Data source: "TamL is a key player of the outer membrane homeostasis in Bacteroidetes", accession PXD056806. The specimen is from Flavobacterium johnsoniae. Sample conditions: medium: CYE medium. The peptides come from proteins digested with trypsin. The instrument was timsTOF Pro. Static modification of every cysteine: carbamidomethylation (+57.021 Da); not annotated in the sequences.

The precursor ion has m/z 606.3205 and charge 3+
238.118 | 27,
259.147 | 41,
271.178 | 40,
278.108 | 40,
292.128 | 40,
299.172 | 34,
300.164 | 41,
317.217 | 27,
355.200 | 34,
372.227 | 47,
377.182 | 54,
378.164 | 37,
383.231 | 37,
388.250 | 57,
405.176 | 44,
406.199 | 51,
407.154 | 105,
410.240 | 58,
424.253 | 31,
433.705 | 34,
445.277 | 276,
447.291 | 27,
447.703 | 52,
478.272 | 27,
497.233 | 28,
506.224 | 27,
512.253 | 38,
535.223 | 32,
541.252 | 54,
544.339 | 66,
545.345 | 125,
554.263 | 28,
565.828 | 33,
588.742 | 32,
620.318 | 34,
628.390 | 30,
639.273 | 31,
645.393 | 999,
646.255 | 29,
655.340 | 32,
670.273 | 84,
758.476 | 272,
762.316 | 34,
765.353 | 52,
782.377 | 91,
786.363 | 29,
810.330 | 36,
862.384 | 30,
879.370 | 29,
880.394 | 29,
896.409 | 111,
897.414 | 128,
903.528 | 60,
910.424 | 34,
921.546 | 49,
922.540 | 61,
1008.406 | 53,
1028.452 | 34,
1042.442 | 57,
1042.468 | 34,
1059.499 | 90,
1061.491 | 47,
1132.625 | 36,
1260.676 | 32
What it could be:
  YVNYELNYLTVGAVAK: near certain, 99%
Modified residues: none
Elemental formula: C85H129N19O25
Mass error: -0.6 ppm
Intensity explained: 56%
Organism: Flavobacterium johnsoniae
Residues the ladder does not order: Y1-N3, Y4-L6, V14-K16
Peak annotations: [(645.39, "y7"), (445.28, "y5"), (758.48, "y8"), (896.41, "b7"), (407.15, "internal-NYE"), (782.38, "b6"), (544.34, "y6"), (903.53, "y9-H2O"), (388.25, "y4"), (1042.44, "b8-NH3"), (377.18, "b3"), (765.35, "b6-NH3"), (406.20, "internal-YEL"), (921.55, "y9"), (299.17, "internal-GAVA"), (565.83, "y11-H2O²⁺"), (1260.68, "y12-NH3"), (317.22, "y3"), (506.22, "internal-VNYE")]